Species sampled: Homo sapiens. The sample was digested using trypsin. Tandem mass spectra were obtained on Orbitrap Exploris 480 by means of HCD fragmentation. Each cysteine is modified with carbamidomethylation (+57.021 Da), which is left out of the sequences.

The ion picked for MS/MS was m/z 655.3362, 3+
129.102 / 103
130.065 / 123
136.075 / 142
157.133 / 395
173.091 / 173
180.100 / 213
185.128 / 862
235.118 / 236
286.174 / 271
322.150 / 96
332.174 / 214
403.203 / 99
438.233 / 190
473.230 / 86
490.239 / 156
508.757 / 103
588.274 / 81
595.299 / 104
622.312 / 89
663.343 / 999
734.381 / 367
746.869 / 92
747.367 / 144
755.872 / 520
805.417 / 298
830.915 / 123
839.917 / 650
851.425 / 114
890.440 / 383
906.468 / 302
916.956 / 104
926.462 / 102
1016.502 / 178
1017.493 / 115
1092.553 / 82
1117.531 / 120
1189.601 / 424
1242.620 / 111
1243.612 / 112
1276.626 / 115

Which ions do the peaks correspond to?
[(129.102, "y1-H2O"), (136.075, "Y immonium"), (157.133, "a2"), (173.091, "internal AT"), (185.128, "b2"), (235.118, "internal PH"), (286.174, "b3"), (322.150, "internal PHS"), (332.174, "y5++"), (438.233, "y3"), (490.239, "internal PAPHS"), (595.299, "y10++"), (663.343, "y5"), (734.381, "y6"), (746.869, "y13-H2O++"), (747.367, "y13-H2O++ M+1"), (755.872, "y13++"), (805.417, "y7"), (830.915, "y15-H2O++"), (839.917, "y15++"), (890.440, "y16++"), (906.468, "y8"), (916.956, "y17-H2O++"), (1189.601, "y10"), (1276.626, "y11")]

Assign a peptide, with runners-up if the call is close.
IATPAPHSPWTAAPQYQK
Match confidence: 0.99

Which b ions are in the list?
b2 and b3.

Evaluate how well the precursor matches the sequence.
Referenced to the computed m/z of 655.3390, the error is -4.3 ppm.

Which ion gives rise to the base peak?
At m/z 663.343: y5, corresponding to the last 5 residues (PQYQK), charge 1+.

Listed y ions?
y3, y5, y6, y7, y8, y10, y11, y13, y15 and y16.